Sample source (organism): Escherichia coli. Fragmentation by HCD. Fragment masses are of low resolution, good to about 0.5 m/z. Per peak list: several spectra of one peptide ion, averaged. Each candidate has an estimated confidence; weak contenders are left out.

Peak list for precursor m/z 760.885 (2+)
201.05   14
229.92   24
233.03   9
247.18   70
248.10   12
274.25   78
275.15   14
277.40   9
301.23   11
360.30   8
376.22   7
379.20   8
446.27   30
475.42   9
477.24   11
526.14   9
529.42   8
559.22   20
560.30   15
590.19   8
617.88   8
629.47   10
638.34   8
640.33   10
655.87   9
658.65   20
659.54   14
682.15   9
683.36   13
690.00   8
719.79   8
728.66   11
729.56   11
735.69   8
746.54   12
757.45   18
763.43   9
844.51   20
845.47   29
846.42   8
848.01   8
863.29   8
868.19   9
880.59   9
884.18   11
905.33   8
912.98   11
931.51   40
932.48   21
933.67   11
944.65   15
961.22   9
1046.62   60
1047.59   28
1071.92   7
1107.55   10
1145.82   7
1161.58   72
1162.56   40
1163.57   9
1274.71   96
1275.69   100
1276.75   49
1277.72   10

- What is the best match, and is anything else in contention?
  #1 VM(+15.99)IDDSSVVIGDVR: 99%

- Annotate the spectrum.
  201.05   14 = unknown
229.92   24 = unknown
233.03   9 = unknown
247.18   70 = b_2
248.10   12 = unknown
274.25   78 = y_2
275.15   14 = unknown
277.40   9 = unknown
301.23   11 = unknown
360.30   8 = b_3
376.22   7 = unknown
379.20   8 = y_7++
446.27   30 = y_4
475.42   9 = unknown
477.24   11 = unknown
526.14   9 = unknown
529.42   8 = unknown
559.22   20 = y_5
560.30   15 = unknown
590.19   8 = b_5
617.88   8 = unknown
629.47   10 = unknown
638.34   8 = unknown
640.33   10 = y_6-H2O
655.87   9 = unknown
658.65   20 = unknown
659.54   14 = unknown
682.15   9 = unknown
683.36   13 = unknown
690.00   8 = unknown
719.79   8 = unknown
728.66   11 = unknown
729.56   11 = unknown
735.69   8 = unknown
746.54   12 = unknown
757.45   18 = y_7
763.43   9 = unknown
844.51   20 = y_8
845.47   29 = b_8-H2O
846.42   8 = unknown
848.01   8 = unknown
863.29   8 = b_8
868.19   9 = unknown
880.59   9 = unknown
884.18   11 = unknown
905.33   8 = unknown
912.98   11 = unknown
931.51   40 = y_9
932.48   21 = y_9 iso1
933.67   11 = unknown
944.65   15 = unknown
961.22   9 = unknown
1046.62   60 = y_10
1047.59   28 = y_10 iso1
1071.92   7 = unknown
1107.55   10 = unknown
1145.82   7 = unknown
1161.58   72 = y_11
1162.56   40 = y_11 iso1
1163.57   9 = unknown
1274.71   96 = y_12
1275.69   100 = unknown
1276.75   49 = unknown
1277.72   10 = unknown

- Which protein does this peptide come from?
  Protein YrdA (yrdA, P0A9W9), residues 19 to 32.

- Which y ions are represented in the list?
  y2, y4, y5, y7, y8, y9, y10, y11 and y12.